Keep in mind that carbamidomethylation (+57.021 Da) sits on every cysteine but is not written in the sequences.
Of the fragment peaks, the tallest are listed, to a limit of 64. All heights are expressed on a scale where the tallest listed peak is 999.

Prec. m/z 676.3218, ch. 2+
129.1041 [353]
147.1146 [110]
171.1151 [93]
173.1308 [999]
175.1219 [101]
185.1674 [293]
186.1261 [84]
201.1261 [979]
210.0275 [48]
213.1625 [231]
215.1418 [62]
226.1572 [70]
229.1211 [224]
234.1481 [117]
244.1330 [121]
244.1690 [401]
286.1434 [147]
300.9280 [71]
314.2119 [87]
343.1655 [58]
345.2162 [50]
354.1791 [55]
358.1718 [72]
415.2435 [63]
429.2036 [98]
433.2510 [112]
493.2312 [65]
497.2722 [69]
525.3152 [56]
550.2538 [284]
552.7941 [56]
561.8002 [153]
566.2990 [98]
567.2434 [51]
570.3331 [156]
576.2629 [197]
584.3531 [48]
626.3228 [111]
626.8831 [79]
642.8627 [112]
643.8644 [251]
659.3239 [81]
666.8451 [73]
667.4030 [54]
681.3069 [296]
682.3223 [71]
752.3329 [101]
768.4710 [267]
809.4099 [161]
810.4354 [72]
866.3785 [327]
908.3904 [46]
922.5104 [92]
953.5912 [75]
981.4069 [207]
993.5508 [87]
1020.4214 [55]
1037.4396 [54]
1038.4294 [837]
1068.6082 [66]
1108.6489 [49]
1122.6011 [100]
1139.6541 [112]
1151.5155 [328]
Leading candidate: SIIGDGGAMGGSDSK
Certainty: secure
Modified residues: none; Molecular formula: C53H90N16O23S; Error: +15.2 ppm; Protein: Proline--tRNA ligase (proS, A0AAW9JR97); Location: 194-208; Protein's organism: Carnobacterium maltaromaticum
Identified fragments:
129.1041 y1-H2O
147.1146 y1
171.1151 internal IG
173.1308 a2
201.1261 b2
234.1481 y2
286.1434 internal IGD
314.2119 b3
343.1655 internal IGDG
493.2312 y5
550.2538 y6
576.2629 y13++
752.3329 y8
866.3785 y10
981.4069 y11
1020.4214 y12-H2O
1038.4294 y12
1151.5155 y13
Likely also present: VEEALKDVYER (2+, m/z 675.86): y1 175.1219, b2 229.1211, b4 429.2036, y4 566.2990, y7 922.5104, y8 993.5508, y9 1122.6011

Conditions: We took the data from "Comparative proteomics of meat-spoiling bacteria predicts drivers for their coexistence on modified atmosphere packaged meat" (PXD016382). Experimental condition: material: bacterial cells; medium: meat simulation medium; time: exponential growth phase. The digesting enzyme was trypsin. Spectra from Q Exactive HF-X, fragmentation method HCD.